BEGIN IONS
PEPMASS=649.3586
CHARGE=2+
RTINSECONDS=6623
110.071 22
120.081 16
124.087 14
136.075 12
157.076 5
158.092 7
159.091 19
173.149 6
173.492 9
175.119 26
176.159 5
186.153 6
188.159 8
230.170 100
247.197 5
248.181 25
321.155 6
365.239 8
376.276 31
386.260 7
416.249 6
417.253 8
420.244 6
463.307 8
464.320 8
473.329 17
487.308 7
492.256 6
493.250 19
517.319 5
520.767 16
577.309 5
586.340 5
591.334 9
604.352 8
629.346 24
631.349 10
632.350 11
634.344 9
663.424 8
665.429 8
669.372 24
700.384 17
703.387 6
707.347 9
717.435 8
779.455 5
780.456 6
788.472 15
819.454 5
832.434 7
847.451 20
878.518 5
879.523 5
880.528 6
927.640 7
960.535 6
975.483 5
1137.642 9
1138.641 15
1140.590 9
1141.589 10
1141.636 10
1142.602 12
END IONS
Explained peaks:
- 175.119: y1 +R
- 669.372: y5
- 629.346: b5
- 700.384: b6 +A
- 847.451: b7 +F
- 960.535: b8 +L
- 158.092: y1-NH3
- 321.155: y2-NH3
- 819.454: a7
- 120.081: Imm-F
- 136.075: Imm-Y
- 230.170: cleaved tag
Best match: [+229.1629]-GGIGDAFLYR (99%)
Modifications: a TMT 6/10/11-plex tag on the N-terminus
Theoretical neutral mass: 1296.7029 Da
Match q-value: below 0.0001
Precursor neutral mass: 1296.703 Da

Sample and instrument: Biological source: Sus scrofa domesticus. Sample details: strain: Large White; material: myocardial tissue. The peptides come from proteins digested with trypsin. Instrument: Orbitrap Fusion, HCD.